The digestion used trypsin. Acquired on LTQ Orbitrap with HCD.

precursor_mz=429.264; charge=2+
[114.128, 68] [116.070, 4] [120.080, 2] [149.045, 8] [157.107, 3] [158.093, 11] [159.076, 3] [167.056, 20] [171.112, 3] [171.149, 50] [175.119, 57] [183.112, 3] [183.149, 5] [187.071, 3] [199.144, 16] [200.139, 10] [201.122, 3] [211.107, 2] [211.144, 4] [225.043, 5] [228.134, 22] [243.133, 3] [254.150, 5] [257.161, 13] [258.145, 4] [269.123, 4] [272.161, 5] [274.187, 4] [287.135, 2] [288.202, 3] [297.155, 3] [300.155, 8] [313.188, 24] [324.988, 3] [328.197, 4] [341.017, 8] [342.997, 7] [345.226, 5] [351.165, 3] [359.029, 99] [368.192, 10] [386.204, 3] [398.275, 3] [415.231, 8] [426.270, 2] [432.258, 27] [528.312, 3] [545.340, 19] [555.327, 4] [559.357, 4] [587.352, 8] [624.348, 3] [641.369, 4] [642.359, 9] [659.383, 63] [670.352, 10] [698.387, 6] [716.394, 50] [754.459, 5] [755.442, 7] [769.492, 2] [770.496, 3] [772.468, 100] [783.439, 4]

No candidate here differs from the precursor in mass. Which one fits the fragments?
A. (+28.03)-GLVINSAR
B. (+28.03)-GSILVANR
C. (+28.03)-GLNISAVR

Option C: (+28.03)-GLNISAVR.

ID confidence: fairly confident, 90%
Ions assigned: 175.119 [y1]; 274.187 [y2]; 345.226 [y3]; 432.258 [y4]; 545.340 [y5]; 659.383 [y6]; 772.468 [y7]; 199.144 [b2]; 313.188 [b3]; 426.270 [b4]; 157.107 [y1-18]; 158.093 [y1-17]; 257.161 [y2-17]; 328.197 [y3-17]; 415.231 [y4-17]; 528.312 [y5-17]; 641.369 [y6-18]; 642.359 [y6-17]; 754.459 [y7-18]; 755.442 [y7-17]; 171.149 [a2]; 398.275 [a4]; 159.076 [int SA]; 171.112 [int AV]; 183.112 [int IS-18]; 200.139 [int LN-28]; 201.122 [int IS]; 228.134 [int LN]; 254.150 [int ISA-18]; 258.145 [int SAV]; 272.161 [int ISA]; 386.204 [int NISA]